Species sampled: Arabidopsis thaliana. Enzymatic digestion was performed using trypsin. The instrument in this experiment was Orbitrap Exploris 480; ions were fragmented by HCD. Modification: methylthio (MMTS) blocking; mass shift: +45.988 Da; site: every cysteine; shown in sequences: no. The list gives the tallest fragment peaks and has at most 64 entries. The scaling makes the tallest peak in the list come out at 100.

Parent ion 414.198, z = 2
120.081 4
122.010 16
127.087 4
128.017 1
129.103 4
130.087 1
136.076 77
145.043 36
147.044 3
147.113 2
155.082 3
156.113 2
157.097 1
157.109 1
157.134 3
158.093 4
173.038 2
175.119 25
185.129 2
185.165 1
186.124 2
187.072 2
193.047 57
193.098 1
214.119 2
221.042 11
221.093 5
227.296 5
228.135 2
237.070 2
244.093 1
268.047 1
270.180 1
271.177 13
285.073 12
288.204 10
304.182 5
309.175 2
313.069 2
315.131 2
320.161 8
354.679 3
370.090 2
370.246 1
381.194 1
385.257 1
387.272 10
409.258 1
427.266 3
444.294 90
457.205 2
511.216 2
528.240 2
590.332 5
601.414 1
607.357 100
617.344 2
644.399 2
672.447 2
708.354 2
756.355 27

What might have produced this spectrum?
ACYGVLR (99%)

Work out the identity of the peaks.
607.357 → y5
444.294 → y4
136.076 → Imm-Y
193.047 → a2
756.355 → y6
175.119 → y1
271.177 → y2-NH3
285.073 → internal-CY-CO
221.042 → b2
387.272 → y3
288.204 → y2
320.161 → internal-YGV
221.093 → internal-YG
590.332 → y5-NH3
304.182 → y5(2+)
129.103 → internal-GV-CO
158.093 → y1-NH3
427.266 → y4-NH3
370.090 → internal-CYG
313.069 → internal-CY
370.246 → y3-NH3
157.109 → y1-H2O
270.180 → internal-GVL
193.098 → internal-YG-CO
157.097 → internal-GV

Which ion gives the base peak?
You are looking at y5 at m/z 607.357, which corresponds to the last 5 residues (YGVLR), charge 1+.

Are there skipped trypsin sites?
There are none.

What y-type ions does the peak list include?
y1, y2, y3, y4, y5 and y6.

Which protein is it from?
Small ribosomal subunit protein uS3z (RPS3A, Q9SIP7), residues 118 to 124 (not unique: other genes encoding it, 3).